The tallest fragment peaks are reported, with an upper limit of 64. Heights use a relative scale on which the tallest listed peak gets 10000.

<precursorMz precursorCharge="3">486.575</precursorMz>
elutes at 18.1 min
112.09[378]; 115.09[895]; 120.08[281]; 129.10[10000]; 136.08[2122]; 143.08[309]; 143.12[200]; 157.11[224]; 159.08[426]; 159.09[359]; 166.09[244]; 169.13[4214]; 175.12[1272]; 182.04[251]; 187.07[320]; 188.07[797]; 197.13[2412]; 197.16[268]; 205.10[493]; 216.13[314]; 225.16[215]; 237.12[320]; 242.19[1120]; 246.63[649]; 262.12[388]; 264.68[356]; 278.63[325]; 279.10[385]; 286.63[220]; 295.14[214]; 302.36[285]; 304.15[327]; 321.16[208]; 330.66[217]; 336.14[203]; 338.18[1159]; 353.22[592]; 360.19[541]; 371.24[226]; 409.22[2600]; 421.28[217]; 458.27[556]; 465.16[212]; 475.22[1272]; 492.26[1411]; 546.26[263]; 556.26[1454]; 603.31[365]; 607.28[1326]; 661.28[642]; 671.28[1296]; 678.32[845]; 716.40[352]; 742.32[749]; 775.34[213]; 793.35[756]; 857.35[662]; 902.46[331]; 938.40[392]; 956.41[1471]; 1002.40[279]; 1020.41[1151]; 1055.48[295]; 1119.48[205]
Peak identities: 175.12 y1 | 338.18 y2 | 409.22 y3 | 556.26 y4 | 278.63 y4++ | 671.28 y5 | 336.14 y5++ | 742.32 y6 | 857.35 y7 | 1020.41 y8 | 1119.48 y9 | 242.19 b2 | 716.40 b6 | 902.46 b8 | 157.11 y1-H2O | 321.16 y2-NH3 | 492.26 y4-CH4SO | 246.63 y4-CH4SO++ | 607.28 y5-CH4SO | 304.15 y5-CH4SO++ | 678.32 y6-CH4SO | 793.35 y7-CH4SO | 956.41 y8-CH4SO | 1002.40 y8-H2O | 1055.48 y9-CH4SO | 225.16 b2-NH3 | 421.28 b4-NH3 | 360.19 internal PVY | 465.16 internal YDAD | 475.22 internal PVYD | 546.26 internal PVYDA | 661.28 internal PVYDAD | 112.09 imm(R-NH3) | 136.08 imm(Y)
Matches:
1. LKPVYDADM(ox)AYR [98%]
PTMs: oxidation on M9; Monoisotopic mass: 1456.7021 Da; Matched intensity: 50%; Bond coverage: 10 of 11; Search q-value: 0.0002; Precursor neutral mass: 1456.703 Da; Termini: one end was not made by the enzyme; Stretches of unproven order: L1-K2

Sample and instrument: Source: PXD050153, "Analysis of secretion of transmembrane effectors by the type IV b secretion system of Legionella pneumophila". Sample organism: Legionella pneumophila. Enzymatic digestion was performed using trypsin. Acquisition: HCD on Q Exactive.